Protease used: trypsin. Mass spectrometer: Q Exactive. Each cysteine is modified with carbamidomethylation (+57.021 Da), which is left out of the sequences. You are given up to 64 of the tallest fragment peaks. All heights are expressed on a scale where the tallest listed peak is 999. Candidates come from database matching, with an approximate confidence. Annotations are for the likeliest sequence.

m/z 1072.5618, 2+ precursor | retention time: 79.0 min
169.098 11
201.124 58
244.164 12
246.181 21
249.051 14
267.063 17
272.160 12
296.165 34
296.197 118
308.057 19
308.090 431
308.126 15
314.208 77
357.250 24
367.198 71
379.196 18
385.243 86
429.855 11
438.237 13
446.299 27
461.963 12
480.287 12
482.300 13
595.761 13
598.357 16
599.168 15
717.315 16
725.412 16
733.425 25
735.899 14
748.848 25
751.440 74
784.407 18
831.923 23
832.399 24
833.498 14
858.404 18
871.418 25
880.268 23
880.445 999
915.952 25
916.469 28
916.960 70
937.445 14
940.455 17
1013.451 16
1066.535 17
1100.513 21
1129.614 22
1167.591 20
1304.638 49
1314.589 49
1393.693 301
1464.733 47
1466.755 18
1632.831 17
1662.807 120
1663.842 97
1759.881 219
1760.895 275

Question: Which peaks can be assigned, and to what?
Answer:
246.181	y2
446.299	y4
1066.535	y10
1167.591	y11
1393.693	y13
1464.733	y14
1662.807	y16
831.923	y16++
1759.881	y17
880.445	y17++
915.952	y18++
201.124	b2
314.208	b3
385.243	b4
482.300	b5
751.440	b8
296.197	b3-H2O
733.425	b8-H2O
357.250	a4
169.098	internal AP
272.160	internal SIA
367.198	internal APPT
1760.895	y17 13C

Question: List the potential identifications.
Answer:
  LSIAPPTAPETSSMTVDTVVK (0.99)